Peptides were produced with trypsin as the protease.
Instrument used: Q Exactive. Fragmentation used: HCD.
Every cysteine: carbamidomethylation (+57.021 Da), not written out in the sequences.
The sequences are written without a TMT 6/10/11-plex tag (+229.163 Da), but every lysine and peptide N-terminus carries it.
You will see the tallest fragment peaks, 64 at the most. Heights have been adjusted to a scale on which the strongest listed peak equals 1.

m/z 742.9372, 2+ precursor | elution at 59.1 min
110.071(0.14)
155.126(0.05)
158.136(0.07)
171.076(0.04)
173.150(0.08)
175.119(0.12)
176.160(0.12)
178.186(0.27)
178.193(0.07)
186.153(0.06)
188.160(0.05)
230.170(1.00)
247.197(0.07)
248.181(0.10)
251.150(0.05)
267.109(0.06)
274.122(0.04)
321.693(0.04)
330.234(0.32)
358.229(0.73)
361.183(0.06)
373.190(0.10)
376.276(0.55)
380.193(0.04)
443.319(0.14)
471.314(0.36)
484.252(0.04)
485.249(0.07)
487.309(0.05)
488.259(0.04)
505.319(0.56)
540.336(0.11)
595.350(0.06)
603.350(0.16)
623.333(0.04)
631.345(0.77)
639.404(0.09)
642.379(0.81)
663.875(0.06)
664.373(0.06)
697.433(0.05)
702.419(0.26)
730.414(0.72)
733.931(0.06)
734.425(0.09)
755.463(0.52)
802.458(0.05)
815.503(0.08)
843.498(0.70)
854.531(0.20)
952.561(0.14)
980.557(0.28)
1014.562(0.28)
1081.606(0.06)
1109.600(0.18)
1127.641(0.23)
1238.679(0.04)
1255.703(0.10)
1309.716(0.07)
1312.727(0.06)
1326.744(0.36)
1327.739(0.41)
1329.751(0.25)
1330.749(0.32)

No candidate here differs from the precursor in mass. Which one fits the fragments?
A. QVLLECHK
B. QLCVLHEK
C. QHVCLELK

Answer: B
Count the b and y ions that match: 4 for A, 14 for B and 4 for C.

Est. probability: 99%
Peaks accounted for: 110.071 imm H, 230.170 intact tag, 251.150 int LH, 267.109 int HE, 274.122 int LC, 330.234 a1, 358.229 b1, 373.190 int LCV, 376.276 y1, 380.193 int LHE, 443.319 a2, 471.314 b2, 487.309 y2-H2O, 505.319 y2, 603.350 a3, 631.345 b3, 642.379 y3, 702.419 a4, 730.414 b4, 733.931 p-H2O²⁺, 734.425 p-NH3²⁺, 755.463 y4, 815.503 a5, 843.498 b5, 854.531 y5, 952.561 a6, 980.557 b6, 1014.562 y6, 1081.606 a7, 1109.600 b7, 1127.641 y7